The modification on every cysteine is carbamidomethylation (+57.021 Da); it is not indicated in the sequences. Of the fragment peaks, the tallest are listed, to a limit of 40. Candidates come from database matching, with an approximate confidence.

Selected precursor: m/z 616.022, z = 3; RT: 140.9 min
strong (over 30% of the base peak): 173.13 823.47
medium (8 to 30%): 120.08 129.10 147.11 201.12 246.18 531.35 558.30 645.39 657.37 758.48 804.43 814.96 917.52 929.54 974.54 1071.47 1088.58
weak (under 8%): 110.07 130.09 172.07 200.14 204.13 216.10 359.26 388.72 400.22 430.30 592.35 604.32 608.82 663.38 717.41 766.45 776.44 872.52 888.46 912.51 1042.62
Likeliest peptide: SINSRVFIGNLNTAIVK
Conf.: weak, 50%
Other candidates: SINSRVFIGNLNTALVK (weak, 50%)
The I/L forms fit the peaks equally well.
Annotation, assuming the first: y1+ +K 147.11 | y2+ +V 246.18 | y3+ +I 359.26 | y4+ +A 430.30 | y5+ +T 531.35 | y6+ +N 645.39 | y7+ +L 758.48 | y8+ +N 872.52 | y9+ +G 929.54 | y10+ +I 1042.62 | y14++ 766.45 | y15++ +N 823.47 | b2+ +SI 201.12 | b5+ +NSR 558.30 | b6+ +V 657.37 | b7+ +F 804.43 | b8+ +I 917.52 | b9+ +G 974.54 | b10+ +N 1088.58 | y1-H2O+ 129.10 | y1-NH3+ 130.09 | y9-NH3+ 912.51 | y15-NH3++ 814.96 | a2+ 173.13 | a7+ 776.44 | int(GN) 172.07 | int(NT) 216.10 | int(LNTA) 400.22 | Imm-F 120.08

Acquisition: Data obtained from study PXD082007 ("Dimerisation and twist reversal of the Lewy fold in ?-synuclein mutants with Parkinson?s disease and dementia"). Organism: Homo sapiens. Sample conditions: material: brain; extract: sarkosyl-insoluble fraction; method: label-free LC-MS/MS, Q Exactive Plus. The protease here was trypsin. For these spectra the fragmentation method was HCD.